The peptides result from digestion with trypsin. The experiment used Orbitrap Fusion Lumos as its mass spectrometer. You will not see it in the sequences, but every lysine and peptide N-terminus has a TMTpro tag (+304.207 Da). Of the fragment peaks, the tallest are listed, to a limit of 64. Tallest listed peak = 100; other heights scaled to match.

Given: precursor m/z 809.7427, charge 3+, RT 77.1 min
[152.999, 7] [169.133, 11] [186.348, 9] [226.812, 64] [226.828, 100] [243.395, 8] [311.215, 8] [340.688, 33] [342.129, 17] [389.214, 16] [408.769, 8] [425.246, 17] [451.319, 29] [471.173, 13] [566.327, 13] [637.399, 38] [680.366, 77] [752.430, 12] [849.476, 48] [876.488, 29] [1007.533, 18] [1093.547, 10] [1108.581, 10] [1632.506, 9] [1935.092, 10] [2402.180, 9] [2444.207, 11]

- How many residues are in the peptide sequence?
  The peptide has 15 residues.

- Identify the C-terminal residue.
  Lysine (K)

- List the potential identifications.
  NFNPVMTPEDEPDWK
Confidence in the match: confident

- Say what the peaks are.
  342.129 internal PED; 425.246 y4 2+; 451.319 y1; 471.173 internal PEDE; 566.327 b2; 637.399 y2; 680.366 b3; 752.430 y3; 849.476 y4; 876.488 b5; 1007.533 b6; 1093.547 y6; 1108.581 b7

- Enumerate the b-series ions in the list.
  b2, b3, b5, b6 and b7.